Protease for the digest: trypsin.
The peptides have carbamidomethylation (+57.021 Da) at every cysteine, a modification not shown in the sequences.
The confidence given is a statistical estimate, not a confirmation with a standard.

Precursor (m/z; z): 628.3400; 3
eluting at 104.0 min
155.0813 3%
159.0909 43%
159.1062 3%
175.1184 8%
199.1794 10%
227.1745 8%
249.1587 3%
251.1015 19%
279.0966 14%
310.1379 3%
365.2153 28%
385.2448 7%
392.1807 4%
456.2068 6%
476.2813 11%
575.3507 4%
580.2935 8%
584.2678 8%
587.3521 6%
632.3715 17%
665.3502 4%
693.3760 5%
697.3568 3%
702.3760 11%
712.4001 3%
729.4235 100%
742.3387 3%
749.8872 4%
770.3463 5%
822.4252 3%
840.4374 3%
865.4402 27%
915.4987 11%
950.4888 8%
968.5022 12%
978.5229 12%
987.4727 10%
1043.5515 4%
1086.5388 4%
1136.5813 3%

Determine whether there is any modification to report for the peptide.
No, there is none to report.

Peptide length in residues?
It contains 17 residues.

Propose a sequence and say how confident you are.
LLGTPTEQQWPGVSTLR
How sure: 99%

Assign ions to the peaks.
internal PG at 155.0813; immonium W at 159.0909; y1 at 175.1184; a2 at 199.1794; b2 at 227.1745; y7 2+ at 365.2153; b4 at 385.2448; internal PTEQ at 456.2068; y4 at 476.2813; y5 at 575.3507; internal PTEQQ at 584.2678; y6 at 632.3715; y7 at 729.4235; y13 2+ at 749.8872; internal PTEQQW at 770.3463; b8-H2O at 822.4252; b8 at 840.4374; y8 at 915.4987; b9-H2O at 950.4888; b9 at 968.5022; y9 at 1043.5515; b10-H2O at 1136.5813